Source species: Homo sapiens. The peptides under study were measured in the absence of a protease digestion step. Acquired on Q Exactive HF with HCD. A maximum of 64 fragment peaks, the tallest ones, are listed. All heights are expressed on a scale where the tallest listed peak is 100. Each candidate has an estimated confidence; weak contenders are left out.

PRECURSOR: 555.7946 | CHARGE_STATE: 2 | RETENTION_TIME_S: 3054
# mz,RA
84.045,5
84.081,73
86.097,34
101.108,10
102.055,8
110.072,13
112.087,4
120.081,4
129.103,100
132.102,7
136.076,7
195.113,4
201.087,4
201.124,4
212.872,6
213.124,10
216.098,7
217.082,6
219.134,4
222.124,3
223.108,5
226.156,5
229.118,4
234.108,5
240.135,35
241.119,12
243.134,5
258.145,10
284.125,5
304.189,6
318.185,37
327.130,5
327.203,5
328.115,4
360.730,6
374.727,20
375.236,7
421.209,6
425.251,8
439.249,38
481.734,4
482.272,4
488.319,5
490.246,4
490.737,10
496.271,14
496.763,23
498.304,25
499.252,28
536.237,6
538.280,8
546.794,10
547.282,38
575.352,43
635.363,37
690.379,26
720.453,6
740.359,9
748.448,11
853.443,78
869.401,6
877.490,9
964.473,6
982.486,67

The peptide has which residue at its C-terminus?
Leucine or isoleucine (L/I).

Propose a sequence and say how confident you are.
KEYDSISRL - near certain, 99%

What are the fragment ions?
y7+ 853.443 | Imm-K-NH3 84.081 | y8+ 982.486 | y5+ 575.352 | precursor-NH3++ 547.282 | b2-H2O+ 240.135 | Imm-L/I 86.097 | y6+ 690.379 | b2-NH3+ 241.119 | a1+ 101.108 | precursor-H2O++ 546.794 | b2+ 258.145 | Imm-E 102.055 | y3+ 375.236 | Imm-Y 136.076 | y1+ 132.102 | b4+ 536.237 | b3+ 421.209 | y8-H2O+ 964.473 | y4+ 488.319 | Imm-E-H2O 84.045 | b8-NH3++ 481.734 | Imm-R-NH3 112.087 | b8++ 490.246 | SI internal 201.124

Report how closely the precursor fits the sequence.
The theoretical value, m/z 555.7931, yields a relative error of +2.7 ppm.

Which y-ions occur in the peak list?
y1, y3, y4, y5, y6, y7 and y8.

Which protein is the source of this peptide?
Alpha-soluble NSF attachment protein (NAPA, P54920), residues 264 to 272.

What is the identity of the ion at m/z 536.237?
The peak at m/z 536.237 belongs to b4+, i.e. the first 4 residues (KEYD), charge 1+.